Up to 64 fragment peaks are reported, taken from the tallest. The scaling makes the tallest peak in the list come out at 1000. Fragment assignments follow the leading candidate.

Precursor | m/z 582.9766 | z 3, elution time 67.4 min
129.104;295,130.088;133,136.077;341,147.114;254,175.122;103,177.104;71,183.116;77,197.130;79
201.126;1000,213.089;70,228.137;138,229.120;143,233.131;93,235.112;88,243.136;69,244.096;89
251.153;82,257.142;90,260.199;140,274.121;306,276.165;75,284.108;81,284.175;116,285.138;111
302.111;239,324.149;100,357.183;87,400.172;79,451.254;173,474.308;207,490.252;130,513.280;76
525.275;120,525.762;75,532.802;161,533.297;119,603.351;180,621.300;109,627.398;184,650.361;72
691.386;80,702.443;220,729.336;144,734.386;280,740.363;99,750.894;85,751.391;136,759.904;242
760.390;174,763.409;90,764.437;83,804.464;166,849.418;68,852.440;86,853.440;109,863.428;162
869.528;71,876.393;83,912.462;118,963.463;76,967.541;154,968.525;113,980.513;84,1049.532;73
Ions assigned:
y1 +K: 147.114
y2 +H: 284.175
y4 +TQ: 513.280
y4++: 257.142
y7 +WNV: 912.462
y8 +H: 1049.532
y8++: 525.275
y12++: 759.904
b2 +DI: 229.120
y1-H2O: 129.104
y1-NH3: 130.088
y12-H2O++: 750.894
y12-NH3++: 751.391
a2: 201.126
IEN internal: 357.183
Leading candidate: DIENILHWNVTQHK
Confidence: 0.80
Measured neutral mass: 1745.908 Da

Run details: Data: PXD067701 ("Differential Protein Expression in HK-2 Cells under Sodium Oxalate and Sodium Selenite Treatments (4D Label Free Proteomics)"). The sample comes from Homo sapiens. The sample: strain: HK-2; material: cells; treatment: sodium oxalate. Protease used: trypsin. Setup: Q Exactive, HCD.